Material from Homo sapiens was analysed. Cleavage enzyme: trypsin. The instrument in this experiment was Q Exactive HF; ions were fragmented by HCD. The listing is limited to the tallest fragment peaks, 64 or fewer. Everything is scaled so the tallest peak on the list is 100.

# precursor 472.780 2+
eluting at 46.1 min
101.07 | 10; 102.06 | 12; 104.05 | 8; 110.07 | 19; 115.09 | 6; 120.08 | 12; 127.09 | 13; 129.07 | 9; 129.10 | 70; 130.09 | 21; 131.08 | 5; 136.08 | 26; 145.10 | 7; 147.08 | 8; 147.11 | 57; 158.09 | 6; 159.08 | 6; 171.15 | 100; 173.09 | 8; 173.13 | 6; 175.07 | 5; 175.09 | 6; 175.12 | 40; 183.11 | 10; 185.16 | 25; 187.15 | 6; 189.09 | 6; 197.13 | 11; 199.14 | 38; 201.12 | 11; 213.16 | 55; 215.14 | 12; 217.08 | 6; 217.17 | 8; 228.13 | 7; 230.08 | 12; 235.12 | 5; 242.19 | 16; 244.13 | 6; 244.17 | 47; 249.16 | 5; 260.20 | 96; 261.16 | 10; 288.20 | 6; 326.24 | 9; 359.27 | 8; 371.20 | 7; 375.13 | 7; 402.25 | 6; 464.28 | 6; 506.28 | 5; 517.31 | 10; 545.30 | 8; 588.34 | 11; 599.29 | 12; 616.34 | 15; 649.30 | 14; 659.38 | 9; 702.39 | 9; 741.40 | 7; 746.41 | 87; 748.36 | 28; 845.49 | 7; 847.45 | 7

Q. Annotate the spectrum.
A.
ion	m/z
Imm-Q	101.07
y1-NH3	158.09
a2	171.15
y1	175.12
b2	199.14
y2	288.20
y4	517.31
y6	659.38
y7	746.41
y8	845.49

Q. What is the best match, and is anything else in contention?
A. {"VVSAATQLR": "firm"}

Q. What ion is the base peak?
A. The peak at m/z 171.15 is assigned to a2, which represents the first 2 residues (VV), charge 1+, minus CO.

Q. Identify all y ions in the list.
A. y1, y2, y4, y6, y7 and y8.